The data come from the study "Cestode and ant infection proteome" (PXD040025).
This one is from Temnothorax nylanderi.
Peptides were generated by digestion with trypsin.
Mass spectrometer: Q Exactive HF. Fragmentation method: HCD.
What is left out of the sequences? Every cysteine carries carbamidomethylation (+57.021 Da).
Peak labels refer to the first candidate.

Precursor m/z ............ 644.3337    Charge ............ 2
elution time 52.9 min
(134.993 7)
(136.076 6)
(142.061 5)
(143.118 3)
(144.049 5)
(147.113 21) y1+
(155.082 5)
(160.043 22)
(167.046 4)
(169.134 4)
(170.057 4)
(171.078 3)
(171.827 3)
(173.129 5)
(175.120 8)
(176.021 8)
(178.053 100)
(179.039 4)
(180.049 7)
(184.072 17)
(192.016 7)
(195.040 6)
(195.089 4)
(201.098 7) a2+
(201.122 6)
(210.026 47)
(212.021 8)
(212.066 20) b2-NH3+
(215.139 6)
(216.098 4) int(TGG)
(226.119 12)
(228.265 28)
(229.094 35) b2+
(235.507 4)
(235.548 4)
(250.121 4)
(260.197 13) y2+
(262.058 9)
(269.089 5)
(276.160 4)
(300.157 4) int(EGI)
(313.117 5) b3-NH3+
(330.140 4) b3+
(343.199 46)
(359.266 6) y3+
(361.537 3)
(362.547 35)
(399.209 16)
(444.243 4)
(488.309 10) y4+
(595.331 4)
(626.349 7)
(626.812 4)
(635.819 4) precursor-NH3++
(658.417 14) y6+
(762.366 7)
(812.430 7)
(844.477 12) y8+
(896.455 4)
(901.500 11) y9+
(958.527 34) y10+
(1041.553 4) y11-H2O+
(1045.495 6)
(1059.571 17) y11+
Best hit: NNTGGGEGIEVLK
Probability correct: 0.99
Elemental formula: C53H90N16O21 | Error: +4.8 ppm | Explained intensity: 31% | Backbone bonds with an ion: 9 of 12 | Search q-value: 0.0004 | Source protein: Phosphatidylinositol transfer protein alpha isoform-like (LOC112458798, A0A6J1QC88) | Location: 31-43 | Observed mass: 1286.653 Da | Order not fixed by the main ion series: G6-E7, G8-I9